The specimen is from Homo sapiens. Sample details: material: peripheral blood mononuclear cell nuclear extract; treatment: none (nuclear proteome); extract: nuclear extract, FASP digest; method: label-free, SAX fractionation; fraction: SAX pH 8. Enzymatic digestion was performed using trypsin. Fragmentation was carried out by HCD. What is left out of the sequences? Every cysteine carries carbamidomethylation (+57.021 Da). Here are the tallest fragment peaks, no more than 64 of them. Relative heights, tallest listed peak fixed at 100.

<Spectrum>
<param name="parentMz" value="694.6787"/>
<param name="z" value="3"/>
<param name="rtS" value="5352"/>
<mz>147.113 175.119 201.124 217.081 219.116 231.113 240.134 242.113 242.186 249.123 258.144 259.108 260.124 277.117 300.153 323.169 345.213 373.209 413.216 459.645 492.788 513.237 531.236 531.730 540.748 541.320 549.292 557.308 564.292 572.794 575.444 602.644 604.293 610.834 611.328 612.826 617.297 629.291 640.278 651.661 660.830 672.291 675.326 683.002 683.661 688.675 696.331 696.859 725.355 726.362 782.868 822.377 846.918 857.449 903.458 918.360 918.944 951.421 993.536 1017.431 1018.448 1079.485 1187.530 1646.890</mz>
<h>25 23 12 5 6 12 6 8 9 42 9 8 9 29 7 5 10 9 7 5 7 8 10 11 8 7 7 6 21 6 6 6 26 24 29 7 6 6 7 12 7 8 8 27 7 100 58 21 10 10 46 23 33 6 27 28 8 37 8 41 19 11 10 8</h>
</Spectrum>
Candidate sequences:
1. EFLKDEIKQEEETCKR (0.99)
PTMs: only the fixed ones | Monoisotopic mass: 2081.0099 Da | Precursor mass error: +2.1 ppm | Backbone bonds with an ion: 12 of 15 | From protein: Remodeling and spacing factor 1 (RSF1, Q96T23) | Taxon: Homo sapiens | Neutral mass: 2081.014 Da
Peaks accounted for:
175.119 y1
242.186 internal LK
249.123 a2
259.108 b2-18
277.117 b2
531.236 y8-18^2
531.730 y8-17^2
564.292 y4
602.644 y14^3
604.293 y9^2
651.661 y15^3
660.830 y10^2
675.326 y5-18
688.675 parent-18^3
725.355 y11^2
782.868 y12^2
822.377 y6
846.918 y13^2
857.449 b7-18
903.458 y14^2
951.421 y7
1079.485 y8